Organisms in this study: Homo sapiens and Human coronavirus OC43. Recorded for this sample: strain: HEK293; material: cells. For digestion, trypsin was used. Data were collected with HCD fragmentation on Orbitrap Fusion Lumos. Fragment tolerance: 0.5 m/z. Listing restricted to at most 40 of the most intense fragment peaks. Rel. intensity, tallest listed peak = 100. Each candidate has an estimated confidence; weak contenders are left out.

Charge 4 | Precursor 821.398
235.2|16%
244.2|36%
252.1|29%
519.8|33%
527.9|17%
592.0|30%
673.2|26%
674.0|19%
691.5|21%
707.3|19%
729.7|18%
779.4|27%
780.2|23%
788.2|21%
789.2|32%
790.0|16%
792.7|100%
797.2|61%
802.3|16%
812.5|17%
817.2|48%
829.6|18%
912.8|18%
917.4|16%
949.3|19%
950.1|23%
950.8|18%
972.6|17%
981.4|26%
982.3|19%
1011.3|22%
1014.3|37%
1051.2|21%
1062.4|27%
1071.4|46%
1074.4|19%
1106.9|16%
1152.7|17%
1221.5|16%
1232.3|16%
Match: HNGIDGLIPHQYIVVQDTEDGVVERSS[Phospho]PK (moderate) / HNGIDGLIPHQYIVVQDTEDGVVERS[Phospho]SPK (very weak)
Localization is not certain.
Fragment ions, taking the likeliest candidate: y(2) (244.2), y(8) (981.4), y(9)++ (519.8), y(16)++ (912.8), y(18)++ (1051.2), y(21)++ (1232.3), y(27)+++ (1011.3), b(2) (252.1), b(7) (707.3), b(9) (917.4), b(10)++ (527.9), b(11)++ (592.0), b(12)++ (673.2), b(14)++ (779.4), b(2)-NH3 (235.2), y(21)-H3PO4+++ or y(20)+++ (789.2), precursor-H3PO4++++ (797.2), precursor-H2O++++ (817.2), y(8) 13C (982.3)